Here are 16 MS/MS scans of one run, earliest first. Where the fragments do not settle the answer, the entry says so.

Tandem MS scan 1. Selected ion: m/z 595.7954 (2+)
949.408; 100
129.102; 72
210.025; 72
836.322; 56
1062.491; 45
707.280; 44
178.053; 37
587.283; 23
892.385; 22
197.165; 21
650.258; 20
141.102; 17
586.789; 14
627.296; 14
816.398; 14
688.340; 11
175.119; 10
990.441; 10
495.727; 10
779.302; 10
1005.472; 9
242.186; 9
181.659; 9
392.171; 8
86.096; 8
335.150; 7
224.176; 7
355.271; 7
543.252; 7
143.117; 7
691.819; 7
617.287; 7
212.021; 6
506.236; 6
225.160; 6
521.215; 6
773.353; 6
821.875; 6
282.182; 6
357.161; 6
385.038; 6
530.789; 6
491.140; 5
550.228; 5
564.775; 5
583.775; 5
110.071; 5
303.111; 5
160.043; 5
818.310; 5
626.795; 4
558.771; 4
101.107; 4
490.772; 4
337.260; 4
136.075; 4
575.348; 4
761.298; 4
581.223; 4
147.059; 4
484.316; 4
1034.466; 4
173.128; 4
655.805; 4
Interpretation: KLLEGEE[+57.0215]C[+57.0215]R
Chance of being right: 0.70
Next best: KLLEGE[+57.0215]EC[+57.0215]R - 0.05
Too few site-determining ions to place the modification firmly.
Fragment assignments, taking the likeliest candidate: immonium L/I 86.10; a1 101.11; y1 175.12; b2-H2O 224.18; b2-NH3 225.16; b2 242.19; y2 335.15; b3-H2O 337.26; b3 355.27; b4 484.32; y3 521.22; precursor-H2O 2+ 586.79; precursor-NH3 2+ 587.28; y4 650.26; y5 707.28; y6-H2O 818.31; y6 836.32; y7 949.41; y8 1062.49

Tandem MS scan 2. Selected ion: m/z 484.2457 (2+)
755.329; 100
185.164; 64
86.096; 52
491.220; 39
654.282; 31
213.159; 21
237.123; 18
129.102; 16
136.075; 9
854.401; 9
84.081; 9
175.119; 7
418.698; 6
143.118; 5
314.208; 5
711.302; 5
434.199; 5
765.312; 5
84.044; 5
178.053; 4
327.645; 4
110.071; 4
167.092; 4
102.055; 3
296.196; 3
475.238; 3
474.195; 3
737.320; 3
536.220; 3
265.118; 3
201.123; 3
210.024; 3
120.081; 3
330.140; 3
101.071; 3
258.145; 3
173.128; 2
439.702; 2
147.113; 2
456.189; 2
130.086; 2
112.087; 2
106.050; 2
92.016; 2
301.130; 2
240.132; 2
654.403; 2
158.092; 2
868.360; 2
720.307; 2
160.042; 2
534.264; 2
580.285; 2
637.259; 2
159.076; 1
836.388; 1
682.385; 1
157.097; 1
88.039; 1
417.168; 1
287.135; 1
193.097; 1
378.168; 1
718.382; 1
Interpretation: LVTYGSD[+57.0215]R
Chance of being right: 0.75
Fragment assignments: immonium L/I 86.10; immonium R-NH3 112.09; immonium Y 136.08; y1-NH3 158.09; internal-VT-CO 173.13; y1 175.12; a2 185.16; internal-VT 201.12; b2 213.16; internal-TY-CO 237.12; internal-TY 265.12; b3-H2O 296.20; b3 314.21; y5 2+ 327.65; y2-NH3 330.14; y6 2+ 378.17; y3-NH3 417.17; y7-H2O 2+ 418.70; y3 434.20; y4-NH3 474.20; precursor-H2O 2+ 475.24; y4 491.22; y5-NH3 637.26; y5 654.28; y6-H2O 737.32; y6 755.33; y7-H2O 836.39; y7 854.40

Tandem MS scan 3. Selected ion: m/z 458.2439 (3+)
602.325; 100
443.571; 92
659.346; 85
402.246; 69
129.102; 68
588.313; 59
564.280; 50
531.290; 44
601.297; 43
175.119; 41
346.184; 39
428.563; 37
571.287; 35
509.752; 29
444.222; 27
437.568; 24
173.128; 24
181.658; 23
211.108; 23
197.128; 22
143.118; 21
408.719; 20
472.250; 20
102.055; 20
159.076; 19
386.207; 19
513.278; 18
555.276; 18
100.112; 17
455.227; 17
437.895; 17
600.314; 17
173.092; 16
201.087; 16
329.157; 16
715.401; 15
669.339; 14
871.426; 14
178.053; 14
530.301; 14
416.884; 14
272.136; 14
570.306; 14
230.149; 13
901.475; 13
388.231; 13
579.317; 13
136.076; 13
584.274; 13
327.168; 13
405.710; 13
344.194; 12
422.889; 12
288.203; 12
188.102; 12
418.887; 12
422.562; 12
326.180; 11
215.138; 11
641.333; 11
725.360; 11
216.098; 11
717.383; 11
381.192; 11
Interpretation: NTKQEIAE[+57.0215]INR
Chance of being right: 0.65
Fragment assignments: immonium E 102.06; y1 175.12; a2 188.10; b2 216.10; y2-NH3 272.14; b3-H2O 326.18; b3-NH3 327.17; b3 344.19; internal-KQE 386.21; y3 402.25; b4-NH3 455.23; b4 472.25; y4-H2O 570.31; y4-NH3 571.29; y9 2+ 579.32; b5-NH3 584.27; y4 588.31; b5 601.30; y5-H2O 641.33; y5 659.35; y7 901.48

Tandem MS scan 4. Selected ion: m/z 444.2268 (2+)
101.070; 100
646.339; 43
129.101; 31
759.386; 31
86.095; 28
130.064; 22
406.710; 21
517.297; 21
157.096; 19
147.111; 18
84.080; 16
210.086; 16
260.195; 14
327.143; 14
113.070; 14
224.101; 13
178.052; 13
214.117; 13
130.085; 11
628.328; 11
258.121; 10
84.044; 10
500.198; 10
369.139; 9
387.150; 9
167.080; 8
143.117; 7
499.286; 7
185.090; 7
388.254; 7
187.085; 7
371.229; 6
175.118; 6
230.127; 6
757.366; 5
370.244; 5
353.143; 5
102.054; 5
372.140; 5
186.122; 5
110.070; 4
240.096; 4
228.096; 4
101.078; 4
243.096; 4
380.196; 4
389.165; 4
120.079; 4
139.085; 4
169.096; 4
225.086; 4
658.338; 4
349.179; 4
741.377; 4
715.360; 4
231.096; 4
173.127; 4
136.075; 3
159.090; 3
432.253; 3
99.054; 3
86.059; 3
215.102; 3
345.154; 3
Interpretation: [+27.9949]-AAAEEQIK
Chance of being right: 0.90
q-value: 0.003
Species: Mus musculus
Fragment assignments: immonium E-H2O 84.04; immonium K-NH3 84.08; immonium L/I 86.10; immonium Q 101.07; immonium E 102.05; y1-H2O 129.10; y1-NH3 130.09; y1 147.11; a3 214.12; b3-H2O 224.10; y2 260.20; b4-H2O 353.14; internal-EEQ-H2O 369.14; y3-H2O 370.24; y3-NH3 371.23; internal-EEQ 387.15; y3 388.25; y4-H2O 499.29; b5 500.20; y4 517.30; y5-H2O 628.33; y5 646.34

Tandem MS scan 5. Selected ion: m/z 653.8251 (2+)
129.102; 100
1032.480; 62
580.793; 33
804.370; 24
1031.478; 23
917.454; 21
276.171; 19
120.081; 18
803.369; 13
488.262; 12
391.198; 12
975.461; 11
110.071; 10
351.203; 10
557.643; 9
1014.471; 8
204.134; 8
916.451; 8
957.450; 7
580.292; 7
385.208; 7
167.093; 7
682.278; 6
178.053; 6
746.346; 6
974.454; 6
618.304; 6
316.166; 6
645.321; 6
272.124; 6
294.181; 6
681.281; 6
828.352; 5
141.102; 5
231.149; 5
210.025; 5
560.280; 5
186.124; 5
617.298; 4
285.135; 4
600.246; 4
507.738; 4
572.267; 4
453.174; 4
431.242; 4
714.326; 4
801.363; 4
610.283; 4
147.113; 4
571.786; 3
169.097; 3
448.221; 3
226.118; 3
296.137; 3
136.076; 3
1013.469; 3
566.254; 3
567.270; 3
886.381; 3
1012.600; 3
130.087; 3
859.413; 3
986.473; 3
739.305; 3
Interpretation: FKDLGEEH[+57.0215]FK
Chance of being right: 0.50
Next best: FKDLGE[+57.0215]EHFK - 0.15; FKDLGEE[+57.0215]HFK - 0.10
Too few site-determining ions to place the modification firmly.
Fragment assignments, taking the likeliest candidate: immonium H 110.07; immonium F 120.08; y1-H2O 129.10; y1-NH3 130.09; y1 147.11; b2 276.17; y2 294.18; b3 391.20; internal-EEH[+57.0215] 453.17; y3 488.26; y9 2+ 580.29; internal-EEH[+57.0215]F 600.25; y5 746.35; y6 803.37; y7 916.45; b8 1013.47; y8 1031.48

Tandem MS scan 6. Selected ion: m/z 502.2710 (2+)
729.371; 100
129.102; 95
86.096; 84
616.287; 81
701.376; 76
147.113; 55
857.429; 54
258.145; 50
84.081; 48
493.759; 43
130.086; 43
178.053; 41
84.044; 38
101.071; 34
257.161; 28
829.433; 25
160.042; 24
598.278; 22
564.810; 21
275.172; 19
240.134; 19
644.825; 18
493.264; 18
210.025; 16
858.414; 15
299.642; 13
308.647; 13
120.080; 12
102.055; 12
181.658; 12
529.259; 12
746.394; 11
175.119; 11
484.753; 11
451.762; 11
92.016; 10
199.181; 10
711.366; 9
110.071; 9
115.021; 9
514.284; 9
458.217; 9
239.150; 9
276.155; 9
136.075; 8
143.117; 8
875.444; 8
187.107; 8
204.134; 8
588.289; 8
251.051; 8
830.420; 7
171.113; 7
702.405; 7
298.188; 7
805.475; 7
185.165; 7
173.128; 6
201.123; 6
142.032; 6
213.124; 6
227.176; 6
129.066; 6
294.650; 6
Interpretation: [+27.9949]-LRC[+57.0215]ASIQK
Chance of being right: 0.75
Fragment assignments: immonium Q-NH3 84.04; immonium K-NH3 84.08; immonium L/I 86.10; immonium Q 101.07; y1-H2O 129.10; y1-NH3 130.09; y1 147.11; internal-SI-CO 173.13; internal-SI 201.12; y2-H2O 257.16; y2-NH3 258.15; y2 275.17; b2 298.19; b5-H2O 2+ 299.64; b5 2+ 308.65; b3 458.22; precursor-H2O 2+ 493.26; precursor-NH3 2+ 493.76; b4 529.26; a5 588.29; b5-H2O 598.28; b5 616.29; a6 701.38; b6-H2O 711.37; b6 729.37; a7 829.43; b7 857.43

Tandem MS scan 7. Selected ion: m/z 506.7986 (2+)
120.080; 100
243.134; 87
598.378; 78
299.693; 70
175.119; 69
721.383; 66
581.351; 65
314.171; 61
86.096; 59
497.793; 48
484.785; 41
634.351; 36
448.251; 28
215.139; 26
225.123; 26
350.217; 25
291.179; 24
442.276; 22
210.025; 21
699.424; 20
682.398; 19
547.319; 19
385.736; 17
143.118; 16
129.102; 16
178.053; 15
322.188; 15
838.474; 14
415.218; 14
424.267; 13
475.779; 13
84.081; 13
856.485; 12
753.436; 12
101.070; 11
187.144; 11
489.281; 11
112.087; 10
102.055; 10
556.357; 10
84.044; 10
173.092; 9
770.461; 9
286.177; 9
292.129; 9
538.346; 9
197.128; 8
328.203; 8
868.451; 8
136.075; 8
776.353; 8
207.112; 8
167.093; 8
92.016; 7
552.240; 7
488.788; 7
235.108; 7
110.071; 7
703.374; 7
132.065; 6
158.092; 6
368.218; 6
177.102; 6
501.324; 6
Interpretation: [+27.9949]-TLATPAVRR
Chance of being right: 0.85
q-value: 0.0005
Species: Mus musculus
Fragment assignments: immonium L/I 86.10; a1 102.06; immonium R-NH3 112.09; y1-NH3 158.09; internal-AT 173.09; y1 175.12; a2 215.14; b2-H2O 225.12; b2 243.13; a3 286.18; y5-NH3 2+ 291.18; y5 2+ 299.69; b3 314.17; y6 2+ 350.22; y7 2+ 385.74; b4 415.22; internal-PAVR 424.27; y8 2+ 442.28; precursor-H2O 2+ 497.79; y4 501.32; y5-NH3 581.35; y5 598.38; y6-NH3 682.40; y6 699.42; y7-NH3 753.44; y7 770.46; b8 838.47

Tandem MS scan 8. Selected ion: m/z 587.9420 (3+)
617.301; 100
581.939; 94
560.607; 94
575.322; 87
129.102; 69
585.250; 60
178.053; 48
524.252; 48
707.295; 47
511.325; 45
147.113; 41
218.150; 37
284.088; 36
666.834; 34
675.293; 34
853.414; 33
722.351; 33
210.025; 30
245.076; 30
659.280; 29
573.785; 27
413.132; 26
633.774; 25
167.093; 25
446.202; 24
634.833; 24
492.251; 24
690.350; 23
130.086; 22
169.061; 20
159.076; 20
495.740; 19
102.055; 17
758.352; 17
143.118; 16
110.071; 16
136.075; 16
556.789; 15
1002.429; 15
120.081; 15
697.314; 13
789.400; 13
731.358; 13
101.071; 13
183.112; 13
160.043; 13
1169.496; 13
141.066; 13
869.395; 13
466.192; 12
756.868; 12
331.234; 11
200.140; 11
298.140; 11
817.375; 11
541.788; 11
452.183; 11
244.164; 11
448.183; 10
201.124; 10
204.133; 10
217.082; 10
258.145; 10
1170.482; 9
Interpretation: QGDEVSVH[+57.0215]YDPM[+15.9949]IAK
Chance of being right: 0.70
Fragment assignments: a1 101.07; immonium E 102.06; immonium H 110.07; y1-H2O 129.10; y1-NH3 130.09; immonium Y 136.08; y1 147.11; b2-NH3 169.06; y2-H2O 200.14; y2-NH3 201.12; internal-DE-CO 217.08; y2 218.15; internal-DE 245.08; b3-NH3 284.09; y3 331.23; b4-NH3 413.13; b8-H2O 2+ 446.20; y8-CH4SO 2+ 492.25; y5-CH4SO 511.33; y8 2+ 524.25; y9-CH4SO 2+ 541.79; y9 2+ 573.79; y5 575.32; precursor-H2O 3+ 581.94; b10-H2O 2+ 585.25; y10 2+ 617.30; b11-H2O 2+ 633.77; y11-CH4SO 2+ 634.83; y11 2+ 666.83; y6 690.35; b7-H2O 697.31; b12-H2O 2+ 707.30; y12-H2O 2+ 722.35; y12 2+ 731.36; y14 2+ 817.38; y7 853.41; b10-H2O 1169.50

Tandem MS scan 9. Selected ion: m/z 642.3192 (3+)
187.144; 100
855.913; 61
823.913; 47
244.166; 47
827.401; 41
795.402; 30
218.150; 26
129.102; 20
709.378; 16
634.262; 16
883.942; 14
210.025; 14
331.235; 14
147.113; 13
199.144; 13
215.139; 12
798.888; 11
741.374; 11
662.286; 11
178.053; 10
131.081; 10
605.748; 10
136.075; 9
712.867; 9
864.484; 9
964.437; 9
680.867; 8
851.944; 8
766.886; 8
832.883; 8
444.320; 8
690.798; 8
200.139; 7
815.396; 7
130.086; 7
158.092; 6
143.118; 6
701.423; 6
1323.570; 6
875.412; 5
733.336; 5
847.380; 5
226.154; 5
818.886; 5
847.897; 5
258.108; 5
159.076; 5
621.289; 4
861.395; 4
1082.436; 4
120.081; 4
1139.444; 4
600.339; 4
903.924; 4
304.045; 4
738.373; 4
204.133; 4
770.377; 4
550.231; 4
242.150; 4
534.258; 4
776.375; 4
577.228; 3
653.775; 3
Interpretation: TLNDM[+15.9949]RQE[+57.0215]YEQLIAK
Chance of being right: 0.30
Next best: [+57.0215]-TLNDM[+15.9949]RQEYEQLIAK - 0.30; TLND[+57.0215]M[+15.9949]RQEYEQLIAK - 0.10
Too few site-determining ions to place the modification firmly.
Fragment assignments, taking the likeliest candidate: y1-H2O 129.10; y1-NH3 130.09; immonium Y 136.08; y1 147.11; a2 187.14; y2-H2O 200.14; b2 215.14; y2 218.15; y3 331.24; y4 444.32; internal-YEQL 534.26; y6 701.42; y11-CH4SO 2+ 709.38; y11 2+ 741.37; y12-CH4SO 2+ 766.89; y12 2+ 798.89; y13-CH4SO 2+ 823.91; y13 2+ 855.91; y7 864.48; b7 875.41; y14-NH3 2+ 903.92

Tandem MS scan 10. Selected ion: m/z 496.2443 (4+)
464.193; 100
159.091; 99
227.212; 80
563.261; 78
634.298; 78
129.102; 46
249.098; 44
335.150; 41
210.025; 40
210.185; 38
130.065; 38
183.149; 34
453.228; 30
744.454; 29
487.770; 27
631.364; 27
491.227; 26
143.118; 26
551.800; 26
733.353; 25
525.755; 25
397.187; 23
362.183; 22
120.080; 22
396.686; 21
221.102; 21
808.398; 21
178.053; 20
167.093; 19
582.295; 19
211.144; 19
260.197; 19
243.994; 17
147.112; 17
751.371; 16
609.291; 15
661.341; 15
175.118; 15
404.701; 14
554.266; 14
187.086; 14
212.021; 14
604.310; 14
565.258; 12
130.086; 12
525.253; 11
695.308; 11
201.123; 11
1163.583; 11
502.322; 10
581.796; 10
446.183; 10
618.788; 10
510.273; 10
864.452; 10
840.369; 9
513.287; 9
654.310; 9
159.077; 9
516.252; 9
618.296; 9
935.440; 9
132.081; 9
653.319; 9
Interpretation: [+57.0215]-HKQEDIPISGWAVEC[+57.0215]R
Chance of being right: 0.25
Next best: H[+57.0215]KQEDIPISGWAVEC[+57.0215]R - 0.15; HKQED[+57.0215]IPISGWAVEC[+57.0215]R - 0.15; HKQE[+57.0215]DIPISGWAVEC[+57.0215]R - 0.10
Too few site-determining ions to place the modification firmly.
Fragment assignments, taking the likeliest candidate: immonium W 159.09; a1 167.09; y1 175.12; y2 335.15; b6 2+ 404.70; y3-H2O 446.18; b7 2+ 453.23; y3 464.19; y4 563.26; b10 2+ 581.80; y5 634.30; b5 695.31; b13-NH3 2+ 751.37; b6 808.40

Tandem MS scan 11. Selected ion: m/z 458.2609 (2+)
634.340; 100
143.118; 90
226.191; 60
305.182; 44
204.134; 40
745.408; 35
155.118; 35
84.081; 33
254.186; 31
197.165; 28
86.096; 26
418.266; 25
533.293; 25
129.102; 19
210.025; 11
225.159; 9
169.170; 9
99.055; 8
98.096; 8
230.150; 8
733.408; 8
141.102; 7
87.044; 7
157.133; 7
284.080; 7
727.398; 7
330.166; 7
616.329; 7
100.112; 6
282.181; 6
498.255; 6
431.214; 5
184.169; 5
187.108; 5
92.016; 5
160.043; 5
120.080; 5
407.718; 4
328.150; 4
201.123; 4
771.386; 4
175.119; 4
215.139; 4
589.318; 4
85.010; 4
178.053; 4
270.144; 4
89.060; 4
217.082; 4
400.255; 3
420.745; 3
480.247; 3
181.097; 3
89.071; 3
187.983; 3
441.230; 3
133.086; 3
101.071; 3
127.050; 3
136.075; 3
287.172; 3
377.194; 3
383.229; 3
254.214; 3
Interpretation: [+27.9949]-QLIDITGK
Chance of being right: 0.90
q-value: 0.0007
Fragment assignments: immonium K-NH3 84.08; immonium L/I 86.10; immonium Q 101.07; y1-H2O 129.10; y2-NH3 187.11; y4-NH3 2+ 201.12; y2 204.13; b2 270.14; y3-H2O 287.17; y3 305.18; internal-DIT 330.17; b3 383.23; y4-H2O 400.26; y4 418.27; b4-H2O 480.25; b4 498.26; y5 533.29

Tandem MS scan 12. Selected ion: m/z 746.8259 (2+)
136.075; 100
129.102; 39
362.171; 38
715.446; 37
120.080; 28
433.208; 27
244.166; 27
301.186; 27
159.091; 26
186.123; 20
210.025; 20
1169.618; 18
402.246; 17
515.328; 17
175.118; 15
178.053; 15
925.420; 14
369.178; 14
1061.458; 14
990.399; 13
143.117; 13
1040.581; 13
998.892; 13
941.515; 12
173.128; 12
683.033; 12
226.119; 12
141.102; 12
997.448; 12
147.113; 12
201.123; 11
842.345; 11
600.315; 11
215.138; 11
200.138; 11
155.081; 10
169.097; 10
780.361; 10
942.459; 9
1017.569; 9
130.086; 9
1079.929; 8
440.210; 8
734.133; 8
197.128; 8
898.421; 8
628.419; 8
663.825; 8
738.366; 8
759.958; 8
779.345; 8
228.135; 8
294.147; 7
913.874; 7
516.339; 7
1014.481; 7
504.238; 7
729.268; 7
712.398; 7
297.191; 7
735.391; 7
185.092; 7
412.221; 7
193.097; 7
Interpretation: [+27.9949]-GLYAAFDC[+57.0215]TATM[+15.9949]K
Chance of being right: 0.75
Fragment assignments: immonium F 120.08; y1-H2O 129.10; y1-NH3 130.09; immonium Y 136.08; y1 147.11; y2 294.15; b3 362.17; b4 433.21; y7 842.35

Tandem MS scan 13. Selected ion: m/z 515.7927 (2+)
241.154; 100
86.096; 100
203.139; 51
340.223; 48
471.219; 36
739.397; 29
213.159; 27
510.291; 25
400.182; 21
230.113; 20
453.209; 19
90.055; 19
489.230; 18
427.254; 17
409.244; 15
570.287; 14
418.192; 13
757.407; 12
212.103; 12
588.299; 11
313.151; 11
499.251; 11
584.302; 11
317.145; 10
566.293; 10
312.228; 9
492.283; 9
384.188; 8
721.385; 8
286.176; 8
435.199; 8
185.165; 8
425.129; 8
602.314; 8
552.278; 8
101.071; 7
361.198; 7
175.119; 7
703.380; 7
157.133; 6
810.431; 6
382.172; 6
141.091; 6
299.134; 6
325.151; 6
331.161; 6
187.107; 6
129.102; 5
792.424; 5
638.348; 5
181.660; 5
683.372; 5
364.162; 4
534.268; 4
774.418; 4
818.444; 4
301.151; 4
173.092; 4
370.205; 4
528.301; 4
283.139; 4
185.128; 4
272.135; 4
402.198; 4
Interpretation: [+27.9949]-LVVSTQTALA
Chance of being right: 0.85
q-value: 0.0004
Species: Bos taurus
Fragment assignments: immonium L/I 86.10; y1 90.06; immonium Q 101.07; internal-TA 173.09; y2-H2O 185.13; internal-VS 187.11; y2 203.14; internal-TQ-H2O 212.10; a2 213.16; internal-TQ 230.11; b2 241.15; internal-QTA-H2O 283.14; internal-VVS 286.18; internal-STQ-H2O 299.13; internal-QTA 301.15; a3 312.23; internal-TQT-H2O 313.15; internal-STQ 317.15; internal-TQT 331.16; b3 340.22; internal-TQTA 402.20; b4-H2O 409.24; internal-STQT 418.19; b4 427.25; b5-H2O 510.29; b5 528.30; b6-H2O 638.35; b7-H2O 739.40; b7 757.41; b8-H2O 810.43

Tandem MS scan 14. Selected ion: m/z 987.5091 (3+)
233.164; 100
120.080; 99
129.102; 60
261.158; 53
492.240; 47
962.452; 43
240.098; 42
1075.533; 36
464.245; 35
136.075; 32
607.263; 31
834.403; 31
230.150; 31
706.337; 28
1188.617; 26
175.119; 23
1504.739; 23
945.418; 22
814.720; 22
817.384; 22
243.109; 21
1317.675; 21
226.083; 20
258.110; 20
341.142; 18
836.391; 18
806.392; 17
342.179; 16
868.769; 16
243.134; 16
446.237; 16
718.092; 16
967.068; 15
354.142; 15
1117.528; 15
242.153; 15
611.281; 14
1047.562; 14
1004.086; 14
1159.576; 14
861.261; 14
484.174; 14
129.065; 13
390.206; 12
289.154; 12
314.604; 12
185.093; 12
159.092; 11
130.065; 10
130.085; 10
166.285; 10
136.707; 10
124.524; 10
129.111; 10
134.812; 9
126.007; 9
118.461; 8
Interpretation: FLEQQNQVLQTKWELLQQVDTS[+27.9949]TR
Chance of being right: 0.20
Next best: FLEQQNQVLQTKWELLQQVDT[+27.9949]STR - 0.10; FLEQQNQVLQTKWELLQQVDTST[+27.9949]R - 0.10
Too few site-determining ions to place the modification firmly.
Fragment assignments, taking the likeliest candidate: immonium F 120.08; immonium W 159.09; y1 175.12; internal-TK 230.15; a2 233.16; internal-EQ-H2O 240.10; internal-QN 243.11; internal-LE 243.13; internal-EQ 258.11; b2 261.16; internal-NQV 342.18; b3 390.21; y4 492.24; y5 607.26; y6 706.34; y7 834.40; y8-NH3 945.42; y8 962.45; y9 1075.53; y10 1188.62; y11 1317.68

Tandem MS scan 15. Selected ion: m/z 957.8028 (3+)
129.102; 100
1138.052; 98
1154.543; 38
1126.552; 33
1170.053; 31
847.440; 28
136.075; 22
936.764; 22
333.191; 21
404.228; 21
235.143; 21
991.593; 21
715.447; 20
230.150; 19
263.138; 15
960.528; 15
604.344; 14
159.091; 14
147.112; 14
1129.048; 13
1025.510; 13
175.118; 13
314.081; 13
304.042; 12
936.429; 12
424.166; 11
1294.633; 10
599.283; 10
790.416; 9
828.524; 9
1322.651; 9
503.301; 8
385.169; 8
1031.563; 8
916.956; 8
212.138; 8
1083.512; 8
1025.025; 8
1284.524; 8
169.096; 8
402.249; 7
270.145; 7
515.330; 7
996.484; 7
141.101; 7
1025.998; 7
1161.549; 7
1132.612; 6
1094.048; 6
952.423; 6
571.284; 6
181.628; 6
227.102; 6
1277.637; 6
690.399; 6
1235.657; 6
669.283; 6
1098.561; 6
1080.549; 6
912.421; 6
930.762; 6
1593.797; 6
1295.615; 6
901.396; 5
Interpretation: YVLT[+27.9949]GRYDSAPATDGSGTALGWTVAWK
Chance of being right: 0.45
Next best: YVLTGRYDS[+27.9949]APATDGSGTALGWTVAWK - 0.25; [+27.9949]-YVLTGRYDSAPATDGSGTALGWTVAWK - 0.10
Too few site-determining ions to place the modification firmly.
Fragment assignments, taking the likeliest candidate: y1-H2O 129.10; immonium Y 136.08; y1 147.11; immonium W 159.09; a2 235.14; b2 263.14; internal-PAT 270.15; y2 333.19; internal-PATD 385.17; y3 404.23; y4 503.30; y5 604.34; y6 790.42; y7 847.44; y8 960.53; b8 996.48; y9 1031.56; b9 1083.51; a10 1126.55; y10 1132.61; b10 1154.54

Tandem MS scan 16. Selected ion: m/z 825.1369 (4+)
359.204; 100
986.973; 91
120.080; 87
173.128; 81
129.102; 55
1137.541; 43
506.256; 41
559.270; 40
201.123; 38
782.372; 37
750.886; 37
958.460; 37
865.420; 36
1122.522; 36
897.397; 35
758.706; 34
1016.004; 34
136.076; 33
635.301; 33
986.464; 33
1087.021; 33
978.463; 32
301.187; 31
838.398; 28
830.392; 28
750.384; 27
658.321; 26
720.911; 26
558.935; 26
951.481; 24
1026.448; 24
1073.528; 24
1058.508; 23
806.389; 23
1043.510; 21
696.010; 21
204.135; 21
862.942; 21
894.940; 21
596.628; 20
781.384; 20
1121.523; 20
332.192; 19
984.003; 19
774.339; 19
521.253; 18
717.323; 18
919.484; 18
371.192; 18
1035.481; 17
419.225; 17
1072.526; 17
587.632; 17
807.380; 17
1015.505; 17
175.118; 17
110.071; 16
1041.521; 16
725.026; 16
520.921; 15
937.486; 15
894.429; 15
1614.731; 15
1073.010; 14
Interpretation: none found

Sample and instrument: The sample was taken from Mus musculus. The sample: material: keratinocytes; genotype: Cre-inducible TurboID-MAP3K1 transgenic. Proteolysis: trypsin. Instrument and fragmentation method: Orbitrap Eclipse, HCD.